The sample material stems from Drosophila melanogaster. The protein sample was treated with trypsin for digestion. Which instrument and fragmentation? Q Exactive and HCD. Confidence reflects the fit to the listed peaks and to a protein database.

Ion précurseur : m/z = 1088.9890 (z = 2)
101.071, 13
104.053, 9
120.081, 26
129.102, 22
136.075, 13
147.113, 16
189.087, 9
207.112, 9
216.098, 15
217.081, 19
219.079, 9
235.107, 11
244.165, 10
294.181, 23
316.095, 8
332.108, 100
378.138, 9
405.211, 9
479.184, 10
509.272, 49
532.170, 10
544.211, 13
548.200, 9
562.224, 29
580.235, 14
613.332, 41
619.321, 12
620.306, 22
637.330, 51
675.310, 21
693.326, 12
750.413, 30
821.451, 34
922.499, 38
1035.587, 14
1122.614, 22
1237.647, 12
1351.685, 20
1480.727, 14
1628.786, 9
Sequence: TDDMSFENDSLTAIQSQFK
Confidence: almost certain, 99%
Modifications: none
Precursor mass error: +0.2 ppm
Intensity explained: 76%
Bonds covered: 14 of 18
Precursor neutral mass: 2175.963 Da
Fragment annotation: 147.113 is y1 | 294.181 is y2 | 509.272 is y4 | 637.330 is y5 | 750.413 is y6 | 821.451 is y7 | 922.499 is y8 | 1035.587 is y9 | 1122.614 is y10 | 1237.647 is y11 | 619.321 is y11^2+ | 1351.685 is y12 | 1480.727 is y13 | 217.081 is b2 | 332.108 is b3 | 129.102 is y1-H2O | 405.211 is y3-NH3 | 620.306 is y5-NH3 | 532.170 is b5-H2O | 189.087 is a2 | 207.112 is internal SF-CO | 216.098 is internal QS | 219.079 is internal MS | 235.107 is internal SF | 101.071 is immonium Q | 104.053 is immonium M | 120.081 is immonium F